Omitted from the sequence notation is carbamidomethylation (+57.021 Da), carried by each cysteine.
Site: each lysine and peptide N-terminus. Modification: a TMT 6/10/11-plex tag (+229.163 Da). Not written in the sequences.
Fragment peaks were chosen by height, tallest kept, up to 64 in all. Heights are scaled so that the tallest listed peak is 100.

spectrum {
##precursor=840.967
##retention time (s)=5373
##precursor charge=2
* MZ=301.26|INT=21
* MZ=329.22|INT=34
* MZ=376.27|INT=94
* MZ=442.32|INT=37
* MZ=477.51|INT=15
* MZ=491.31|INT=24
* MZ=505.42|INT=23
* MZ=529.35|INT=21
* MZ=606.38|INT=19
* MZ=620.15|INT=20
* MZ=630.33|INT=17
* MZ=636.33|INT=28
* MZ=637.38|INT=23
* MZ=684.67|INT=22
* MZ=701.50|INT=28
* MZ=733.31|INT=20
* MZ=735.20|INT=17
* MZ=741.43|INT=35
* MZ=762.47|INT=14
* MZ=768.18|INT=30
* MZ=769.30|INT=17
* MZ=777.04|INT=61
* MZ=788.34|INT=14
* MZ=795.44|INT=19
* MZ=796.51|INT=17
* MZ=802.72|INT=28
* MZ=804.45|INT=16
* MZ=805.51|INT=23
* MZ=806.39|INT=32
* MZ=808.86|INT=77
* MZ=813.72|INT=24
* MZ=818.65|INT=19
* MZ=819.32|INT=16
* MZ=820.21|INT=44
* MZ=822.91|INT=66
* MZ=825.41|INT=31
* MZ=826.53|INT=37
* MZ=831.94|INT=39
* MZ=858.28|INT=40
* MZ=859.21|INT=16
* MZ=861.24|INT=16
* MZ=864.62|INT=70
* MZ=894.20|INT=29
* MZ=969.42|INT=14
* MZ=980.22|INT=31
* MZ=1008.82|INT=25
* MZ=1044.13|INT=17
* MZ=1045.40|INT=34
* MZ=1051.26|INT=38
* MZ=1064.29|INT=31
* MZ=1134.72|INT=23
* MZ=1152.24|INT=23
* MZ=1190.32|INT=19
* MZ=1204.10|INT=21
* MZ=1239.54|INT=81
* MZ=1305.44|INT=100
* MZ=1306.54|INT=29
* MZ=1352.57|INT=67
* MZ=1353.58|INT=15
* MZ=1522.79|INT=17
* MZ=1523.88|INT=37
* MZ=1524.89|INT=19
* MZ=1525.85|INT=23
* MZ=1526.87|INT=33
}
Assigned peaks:
376.27,y1
491.31,y2
620.15,y3
733.31,y4
820.21,y5
980.22,y6
1051.26,y7
1152.24,y8
1239.54,y9
1352.57,y10
329.22,b1
442.32,b2
529.35,b3
630.33,b4
701.50,b5
861.24,b6
1190.32,b9
1305.44,b10
301.26,a1
831.94,precursor-H2O++
1306.54,b10 M+1
1353.58,y10 M+1
Suggested sequence: VISTACSLEDK [almost certain]
PTMs: only the fixed ones; Monoisotopic mass: 1679.9170 Da; Matched intensity: 41%; Backbone bonds with an ion: 10 of 10; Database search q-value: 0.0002; Protein: Quinone oxidoreductase-like protein 1 (CRYZL1, O95825); Order taken from the database: none

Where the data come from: The sample under study is from Homo sapiens. Recorded for this sample: run type: fraction series; material: hiPSC-derived pancreatic endocrine cells and adult pancreatic islets (mixed in TMT pool); extract: basic pH reversed-phase peptide fraction. Cleaved with trypsin. Mass spectrometer: Orbitrap Fusion. Fragmentation method: CID. Fragment masses are of low resolution, good to about 0.5 m/z.